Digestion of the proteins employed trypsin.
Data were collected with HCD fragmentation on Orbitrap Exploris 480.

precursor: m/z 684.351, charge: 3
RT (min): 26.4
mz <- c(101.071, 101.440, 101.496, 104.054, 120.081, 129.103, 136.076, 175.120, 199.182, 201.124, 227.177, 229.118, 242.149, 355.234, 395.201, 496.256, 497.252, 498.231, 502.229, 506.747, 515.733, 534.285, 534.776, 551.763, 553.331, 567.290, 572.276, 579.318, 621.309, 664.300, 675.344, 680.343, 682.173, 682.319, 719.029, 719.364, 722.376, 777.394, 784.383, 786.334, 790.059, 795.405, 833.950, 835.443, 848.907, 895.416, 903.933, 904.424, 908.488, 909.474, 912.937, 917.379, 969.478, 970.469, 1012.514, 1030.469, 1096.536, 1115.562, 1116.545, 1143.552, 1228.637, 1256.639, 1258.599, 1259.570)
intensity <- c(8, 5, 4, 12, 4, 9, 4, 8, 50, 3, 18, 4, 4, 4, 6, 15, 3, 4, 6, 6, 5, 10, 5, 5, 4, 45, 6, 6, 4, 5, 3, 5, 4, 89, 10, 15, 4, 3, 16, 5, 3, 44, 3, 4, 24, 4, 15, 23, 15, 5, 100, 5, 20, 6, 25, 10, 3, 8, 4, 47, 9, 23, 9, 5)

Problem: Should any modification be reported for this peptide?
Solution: Nope.

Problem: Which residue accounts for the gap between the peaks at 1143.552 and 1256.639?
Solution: The peaks are 113.087 apart, matching leucine or isoleucine (L/I) with residue mass 113.084.

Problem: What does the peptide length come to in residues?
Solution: It contains 18 residues.

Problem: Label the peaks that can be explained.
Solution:
175.120 → y1 +R
395.201 → y3 +YG
496.256 → y4 +T
567.290 → y5 +A
682.319 → y6 +D
795.405 → y7 +I
908.488 → y8 +L
784.383 → y14^2
848.907 → y15^2 +E
912.937 → y16^2 +Q
969.478 → y17^2 +I
227.177 → b2 +II
355.234 → b3 +Q
1012.514 → b9
1143.552 → b10 +M
572.276 → b10^2
1256.639 → b11 +L
664.300 → y6-18
777.394 → y7-18
903.933 → y16-18^2
904.424 → y16-17^2
199.182 → a2
1115.562 → a10
1228.637 → a11
201.124 → int(ID-28)
229.118 → int(ID)
242.149 → int(IQ)
101.071 → Imm-Q
104.054 → Imm-M
136.076 → Imm-Y

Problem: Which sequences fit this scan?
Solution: IIQEARDEGMLIDATYGR 99%

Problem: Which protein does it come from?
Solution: Putative regulatory protein DEACI_0134 (DEACI_0134, A0A8S0WQS7), residues 33 to 50.

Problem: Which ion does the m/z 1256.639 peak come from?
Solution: The peak at m/z 1256.639 belongs to b11, i.e. the first 11 residues (IIQEARDEGML), charge 1+.

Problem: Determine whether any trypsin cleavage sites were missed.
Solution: The peptide has 1, after R6.

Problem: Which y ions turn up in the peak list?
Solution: y1, y3, y4, y5, y6, y7, y8, y14, y15, y16 and y17.